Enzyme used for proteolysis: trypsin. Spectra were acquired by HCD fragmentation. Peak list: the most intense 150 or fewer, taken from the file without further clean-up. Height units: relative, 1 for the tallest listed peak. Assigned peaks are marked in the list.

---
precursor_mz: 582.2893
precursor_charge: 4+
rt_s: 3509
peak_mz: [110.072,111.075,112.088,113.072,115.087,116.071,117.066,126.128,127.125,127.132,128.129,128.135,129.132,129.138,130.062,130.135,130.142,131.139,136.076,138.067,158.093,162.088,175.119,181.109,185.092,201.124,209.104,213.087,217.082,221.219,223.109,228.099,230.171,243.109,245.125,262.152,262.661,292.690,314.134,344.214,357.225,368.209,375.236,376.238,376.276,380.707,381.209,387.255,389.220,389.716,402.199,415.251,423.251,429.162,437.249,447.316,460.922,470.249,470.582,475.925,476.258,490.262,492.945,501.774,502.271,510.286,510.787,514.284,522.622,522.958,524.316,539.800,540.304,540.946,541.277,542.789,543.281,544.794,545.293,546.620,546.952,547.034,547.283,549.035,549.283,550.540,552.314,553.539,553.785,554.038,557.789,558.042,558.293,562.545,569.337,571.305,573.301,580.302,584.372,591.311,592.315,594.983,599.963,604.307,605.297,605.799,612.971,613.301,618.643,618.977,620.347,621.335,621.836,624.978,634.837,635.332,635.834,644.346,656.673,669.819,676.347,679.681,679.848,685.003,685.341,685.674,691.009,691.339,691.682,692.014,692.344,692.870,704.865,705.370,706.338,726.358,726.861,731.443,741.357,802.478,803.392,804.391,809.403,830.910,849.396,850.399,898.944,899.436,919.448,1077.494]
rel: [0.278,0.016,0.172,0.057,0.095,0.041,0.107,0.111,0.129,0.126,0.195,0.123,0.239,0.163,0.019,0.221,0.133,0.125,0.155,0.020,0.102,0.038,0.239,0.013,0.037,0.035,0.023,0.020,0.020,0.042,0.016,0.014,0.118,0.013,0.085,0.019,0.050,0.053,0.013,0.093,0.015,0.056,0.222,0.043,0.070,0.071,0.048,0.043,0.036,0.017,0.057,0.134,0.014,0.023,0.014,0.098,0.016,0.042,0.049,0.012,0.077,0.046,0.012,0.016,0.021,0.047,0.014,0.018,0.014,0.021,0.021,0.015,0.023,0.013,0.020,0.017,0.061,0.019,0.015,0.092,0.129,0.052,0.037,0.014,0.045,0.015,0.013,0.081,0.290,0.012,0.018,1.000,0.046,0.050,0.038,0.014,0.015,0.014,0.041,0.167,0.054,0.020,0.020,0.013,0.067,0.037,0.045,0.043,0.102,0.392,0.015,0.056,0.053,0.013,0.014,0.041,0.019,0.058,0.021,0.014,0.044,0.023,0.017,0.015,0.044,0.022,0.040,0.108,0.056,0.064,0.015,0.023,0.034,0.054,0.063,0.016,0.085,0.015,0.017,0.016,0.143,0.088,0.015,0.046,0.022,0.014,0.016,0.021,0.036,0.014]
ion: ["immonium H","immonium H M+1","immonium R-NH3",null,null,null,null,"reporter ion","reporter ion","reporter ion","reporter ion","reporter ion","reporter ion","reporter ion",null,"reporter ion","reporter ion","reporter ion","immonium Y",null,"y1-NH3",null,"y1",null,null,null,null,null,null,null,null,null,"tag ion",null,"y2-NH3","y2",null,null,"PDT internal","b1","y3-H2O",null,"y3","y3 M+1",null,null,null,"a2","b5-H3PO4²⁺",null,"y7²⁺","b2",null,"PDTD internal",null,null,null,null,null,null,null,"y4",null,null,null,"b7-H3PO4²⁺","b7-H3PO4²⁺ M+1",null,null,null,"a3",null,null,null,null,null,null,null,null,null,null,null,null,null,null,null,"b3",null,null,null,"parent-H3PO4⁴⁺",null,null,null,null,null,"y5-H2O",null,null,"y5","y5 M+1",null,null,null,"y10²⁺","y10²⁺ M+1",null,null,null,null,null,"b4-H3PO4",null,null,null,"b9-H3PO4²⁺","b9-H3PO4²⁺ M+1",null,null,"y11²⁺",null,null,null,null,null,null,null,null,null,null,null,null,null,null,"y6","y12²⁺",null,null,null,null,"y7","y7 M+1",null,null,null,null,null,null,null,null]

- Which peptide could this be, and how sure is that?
  [+229.1629]-NAHS[+79.9663]RLESYRPDTDLSR (near certain)

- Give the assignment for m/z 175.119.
  m/z 175.119, ion y1, the last residue (R), charge 1+.

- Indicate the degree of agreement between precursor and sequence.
  The m/z should be 582.2839 in theory, so the error is +9.2 ppm.